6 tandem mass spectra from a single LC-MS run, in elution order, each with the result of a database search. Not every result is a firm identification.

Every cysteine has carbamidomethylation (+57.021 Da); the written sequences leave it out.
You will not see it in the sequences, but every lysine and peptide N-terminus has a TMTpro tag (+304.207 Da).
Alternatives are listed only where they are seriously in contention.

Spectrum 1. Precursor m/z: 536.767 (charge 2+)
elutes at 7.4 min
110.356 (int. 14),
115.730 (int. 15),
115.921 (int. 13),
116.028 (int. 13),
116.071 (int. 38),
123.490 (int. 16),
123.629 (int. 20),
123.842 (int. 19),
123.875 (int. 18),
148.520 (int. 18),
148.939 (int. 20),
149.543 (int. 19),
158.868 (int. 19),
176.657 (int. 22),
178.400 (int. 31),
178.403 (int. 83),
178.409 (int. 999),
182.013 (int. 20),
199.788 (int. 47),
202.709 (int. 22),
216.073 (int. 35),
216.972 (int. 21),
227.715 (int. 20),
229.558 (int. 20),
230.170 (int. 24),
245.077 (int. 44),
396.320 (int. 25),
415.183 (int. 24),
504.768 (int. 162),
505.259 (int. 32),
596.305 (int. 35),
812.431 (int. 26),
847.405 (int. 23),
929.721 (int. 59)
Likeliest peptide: not identified

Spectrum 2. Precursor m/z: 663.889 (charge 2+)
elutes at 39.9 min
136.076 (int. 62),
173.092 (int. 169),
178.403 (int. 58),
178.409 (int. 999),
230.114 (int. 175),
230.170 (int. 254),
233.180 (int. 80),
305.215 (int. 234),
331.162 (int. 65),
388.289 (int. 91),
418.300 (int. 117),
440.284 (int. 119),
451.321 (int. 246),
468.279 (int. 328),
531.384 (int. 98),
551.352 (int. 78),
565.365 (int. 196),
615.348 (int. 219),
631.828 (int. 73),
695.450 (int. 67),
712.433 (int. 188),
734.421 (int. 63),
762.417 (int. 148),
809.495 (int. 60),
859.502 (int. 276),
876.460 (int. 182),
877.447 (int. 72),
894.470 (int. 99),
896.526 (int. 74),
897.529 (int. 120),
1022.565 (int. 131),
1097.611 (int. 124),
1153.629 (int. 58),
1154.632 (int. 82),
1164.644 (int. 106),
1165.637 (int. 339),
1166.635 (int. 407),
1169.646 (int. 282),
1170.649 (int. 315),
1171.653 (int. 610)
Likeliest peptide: no confident match

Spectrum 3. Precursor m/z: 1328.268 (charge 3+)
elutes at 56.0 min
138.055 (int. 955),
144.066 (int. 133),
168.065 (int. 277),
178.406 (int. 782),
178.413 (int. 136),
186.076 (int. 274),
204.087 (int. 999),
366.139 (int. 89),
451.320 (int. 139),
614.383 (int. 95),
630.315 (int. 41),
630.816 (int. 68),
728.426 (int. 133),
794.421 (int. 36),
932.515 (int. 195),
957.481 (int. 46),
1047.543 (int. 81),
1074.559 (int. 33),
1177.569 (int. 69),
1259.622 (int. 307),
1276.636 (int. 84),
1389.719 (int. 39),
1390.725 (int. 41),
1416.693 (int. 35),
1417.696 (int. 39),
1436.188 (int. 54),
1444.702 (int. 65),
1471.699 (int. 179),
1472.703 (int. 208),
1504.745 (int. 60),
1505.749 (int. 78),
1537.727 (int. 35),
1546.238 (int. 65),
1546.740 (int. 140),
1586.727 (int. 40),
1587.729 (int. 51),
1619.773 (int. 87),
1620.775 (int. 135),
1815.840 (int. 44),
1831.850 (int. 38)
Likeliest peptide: no confident match

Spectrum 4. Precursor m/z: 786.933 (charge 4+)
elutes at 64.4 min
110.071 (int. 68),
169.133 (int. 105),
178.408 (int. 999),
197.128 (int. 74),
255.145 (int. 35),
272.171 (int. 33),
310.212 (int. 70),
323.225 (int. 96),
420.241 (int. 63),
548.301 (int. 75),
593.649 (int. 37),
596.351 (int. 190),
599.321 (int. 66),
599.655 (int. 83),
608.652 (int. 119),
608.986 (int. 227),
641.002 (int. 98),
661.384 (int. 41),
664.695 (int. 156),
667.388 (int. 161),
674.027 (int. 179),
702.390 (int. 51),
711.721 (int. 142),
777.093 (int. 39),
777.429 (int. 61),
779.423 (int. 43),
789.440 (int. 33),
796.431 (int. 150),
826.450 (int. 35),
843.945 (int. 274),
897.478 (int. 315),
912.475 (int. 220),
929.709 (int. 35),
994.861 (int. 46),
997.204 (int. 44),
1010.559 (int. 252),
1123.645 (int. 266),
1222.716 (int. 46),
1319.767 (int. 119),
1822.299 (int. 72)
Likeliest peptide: no confident match

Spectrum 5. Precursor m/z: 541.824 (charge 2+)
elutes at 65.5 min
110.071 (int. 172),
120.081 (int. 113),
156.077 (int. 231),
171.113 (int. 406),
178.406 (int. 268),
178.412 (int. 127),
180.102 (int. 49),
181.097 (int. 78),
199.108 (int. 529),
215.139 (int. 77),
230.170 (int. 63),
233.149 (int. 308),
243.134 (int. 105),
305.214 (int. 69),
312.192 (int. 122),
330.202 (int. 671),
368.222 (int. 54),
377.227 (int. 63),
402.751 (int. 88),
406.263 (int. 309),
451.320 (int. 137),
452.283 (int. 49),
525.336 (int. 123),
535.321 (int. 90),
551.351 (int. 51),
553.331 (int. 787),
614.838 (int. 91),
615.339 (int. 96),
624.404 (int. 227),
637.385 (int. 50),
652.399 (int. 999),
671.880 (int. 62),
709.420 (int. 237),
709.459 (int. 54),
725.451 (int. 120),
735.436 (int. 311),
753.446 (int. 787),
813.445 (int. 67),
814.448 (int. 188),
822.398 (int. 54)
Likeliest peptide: unknown

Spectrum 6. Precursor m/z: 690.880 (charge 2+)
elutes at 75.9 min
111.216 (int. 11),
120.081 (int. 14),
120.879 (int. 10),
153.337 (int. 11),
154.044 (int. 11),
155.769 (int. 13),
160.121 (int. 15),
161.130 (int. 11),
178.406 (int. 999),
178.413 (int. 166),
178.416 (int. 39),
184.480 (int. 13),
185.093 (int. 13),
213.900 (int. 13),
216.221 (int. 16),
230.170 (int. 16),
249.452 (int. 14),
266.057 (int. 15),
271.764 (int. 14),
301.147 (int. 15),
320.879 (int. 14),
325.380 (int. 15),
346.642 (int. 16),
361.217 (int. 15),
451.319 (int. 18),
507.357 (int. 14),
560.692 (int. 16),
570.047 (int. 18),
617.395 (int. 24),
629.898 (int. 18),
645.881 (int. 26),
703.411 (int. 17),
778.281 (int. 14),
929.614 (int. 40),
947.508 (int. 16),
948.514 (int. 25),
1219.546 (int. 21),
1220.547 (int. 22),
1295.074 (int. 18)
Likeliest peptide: no peptide assigned

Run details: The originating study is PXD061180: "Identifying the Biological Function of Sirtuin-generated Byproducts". The sample analysed here came from Homo sapiens. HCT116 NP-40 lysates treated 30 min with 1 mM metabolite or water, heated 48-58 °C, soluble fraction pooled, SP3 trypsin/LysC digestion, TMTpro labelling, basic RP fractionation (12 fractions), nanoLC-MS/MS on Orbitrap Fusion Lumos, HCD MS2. Sample conditions: strain: HCT116; material: cell lysate; extract: soluble fraction after 48-58 °C heat gradient; multiplexed treatments: water control, O-acetyl-ADP-ribose, ADP-ribose, nicotinamide, NAD, AMP (1 mM each). Digestion of the proteins employed trypsin. Acquisition: HCD on Orbitrap Fusion Lumos.